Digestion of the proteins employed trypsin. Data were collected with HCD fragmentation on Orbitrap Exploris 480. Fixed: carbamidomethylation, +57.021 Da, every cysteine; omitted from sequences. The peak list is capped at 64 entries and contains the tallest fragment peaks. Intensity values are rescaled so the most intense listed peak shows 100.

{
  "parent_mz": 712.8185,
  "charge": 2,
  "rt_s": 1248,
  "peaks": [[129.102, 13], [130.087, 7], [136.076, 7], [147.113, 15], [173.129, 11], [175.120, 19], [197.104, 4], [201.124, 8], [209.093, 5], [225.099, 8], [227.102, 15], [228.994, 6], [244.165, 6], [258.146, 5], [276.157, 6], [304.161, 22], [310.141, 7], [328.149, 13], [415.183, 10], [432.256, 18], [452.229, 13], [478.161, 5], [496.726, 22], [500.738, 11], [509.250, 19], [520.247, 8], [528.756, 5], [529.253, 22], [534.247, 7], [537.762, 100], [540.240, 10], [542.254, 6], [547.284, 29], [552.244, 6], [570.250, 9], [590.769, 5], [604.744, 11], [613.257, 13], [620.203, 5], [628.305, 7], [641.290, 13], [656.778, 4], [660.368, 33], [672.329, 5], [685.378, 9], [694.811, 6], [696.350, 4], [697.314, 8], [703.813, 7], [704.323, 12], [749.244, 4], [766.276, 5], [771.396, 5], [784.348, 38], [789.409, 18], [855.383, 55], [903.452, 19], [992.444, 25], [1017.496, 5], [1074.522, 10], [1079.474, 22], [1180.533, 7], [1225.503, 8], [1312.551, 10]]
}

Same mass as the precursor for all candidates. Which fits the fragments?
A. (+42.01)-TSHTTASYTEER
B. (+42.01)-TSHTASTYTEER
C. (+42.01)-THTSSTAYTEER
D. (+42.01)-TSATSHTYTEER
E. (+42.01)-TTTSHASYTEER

E, that is, (+42.01)-TTTSHASYTEER. b and y ions matched in the spectrum: 11 for A, 9 for B, 7 for C, 7 for D and 14 for E.

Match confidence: 99%
Labelled peaks:
| m/z | ion |
|---|---|
| 175.120 | y1 |
| 304.161 | y2 |
| 534.247 | y4 |
| 697.314 | y5 |
| 784.348 | y6 |
| 855.383 | y7 |
| 1079.474 | y9 |
| 540.240 | y9(2+) |
| 1180.533 | y10 |
| 590.769 | y10(2+) |
| 570.250 | b5 |
| 641.290 | b6 |
| 992.444 | b9 |
| 496.726 | b9(2+) |
| 227.102 | b2-H2O |
| 328.149 | b3-H2O |
| 415.183 | b4-H2O |
| 552.244 | b5-H2O |
| 542.254 | a5 |
| 703.813 | prec-H2O(2+) |
| 136.076 | immonium Y |